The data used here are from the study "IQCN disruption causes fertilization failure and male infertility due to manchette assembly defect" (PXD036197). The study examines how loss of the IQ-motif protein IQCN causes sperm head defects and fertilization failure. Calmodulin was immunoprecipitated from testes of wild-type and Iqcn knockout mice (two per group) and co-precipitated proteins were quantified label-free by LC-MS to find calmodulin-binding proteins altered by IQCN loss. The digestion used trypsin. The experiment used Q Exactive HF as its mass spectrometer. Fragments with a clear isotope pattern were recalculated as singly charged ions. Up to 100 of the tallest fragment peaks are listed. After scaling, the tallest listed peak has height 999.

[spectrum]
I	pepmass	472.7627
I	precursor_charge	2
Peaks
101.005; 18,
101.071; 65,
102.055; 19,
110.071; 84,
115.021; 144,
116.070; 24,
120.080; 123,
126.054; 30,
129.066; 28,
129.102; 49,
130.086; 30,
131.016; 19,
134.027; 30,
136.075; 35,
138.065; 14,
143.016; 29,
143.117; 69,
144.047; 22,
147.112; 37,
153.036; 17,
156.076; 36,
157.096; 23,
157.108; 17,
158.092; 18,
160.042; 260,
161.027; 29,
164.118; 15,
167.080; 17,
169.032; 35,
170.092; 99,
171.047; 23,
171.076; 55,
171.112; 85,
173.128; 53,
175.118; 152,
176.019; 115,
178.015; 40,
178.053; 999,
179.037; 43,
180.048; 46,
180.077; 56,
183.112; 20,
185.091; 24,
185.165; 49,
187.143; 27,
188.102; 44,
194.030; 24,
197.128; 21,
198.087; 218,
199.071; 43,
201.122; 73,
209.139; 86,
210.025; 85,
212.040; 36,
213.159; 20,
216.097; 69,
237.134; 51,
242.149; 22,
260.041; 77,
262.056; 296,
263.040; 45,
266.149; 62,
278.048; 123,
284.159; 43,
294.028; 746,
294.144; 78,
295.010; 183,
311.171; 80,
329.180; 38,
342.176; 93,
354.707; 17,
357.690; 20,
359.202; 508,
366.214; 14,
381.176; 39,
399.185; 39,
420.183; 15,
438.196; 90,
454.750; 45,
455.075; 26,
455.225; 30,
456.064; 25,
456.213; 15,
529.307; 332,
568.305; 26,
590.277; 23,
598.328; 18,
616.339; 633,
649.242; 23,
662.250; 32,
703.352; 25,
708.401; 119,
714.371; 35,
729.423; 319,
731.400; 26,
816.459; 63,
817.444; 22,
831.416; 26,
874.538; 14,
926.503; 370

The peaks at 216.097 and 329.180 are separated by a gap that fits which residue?
Observed difference: 113.083. Matching residue: leucine or isoleucine (L/I). Residue mass: 113.084.

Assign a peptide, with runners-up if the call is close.
QSISPEKR, 99%

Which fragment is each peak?
101.071 (a1), 102.055 (immonium E), 157.108 (y1-H2O), 158.092 (y1-NH3), 175.118 (y1), 188.102 (a2), 198.087 (b2-H2O), 199.071 (b2-NH3), 216.097 (b2), 311.171 (b3-H2O), 329.180 (b3), 399.185 (b4-NH3), 529.307 (y4), 598.328 (y5-H2O), 616.339 (y5), 729.423 (y6), 816.459 (y7)

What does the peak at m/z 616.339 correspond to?
The annotation at m/z 616.339 is y5, which stands for the last 5 residues (SPEKR), charge 1+.

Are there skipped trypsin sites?
Yes, 1: after K7.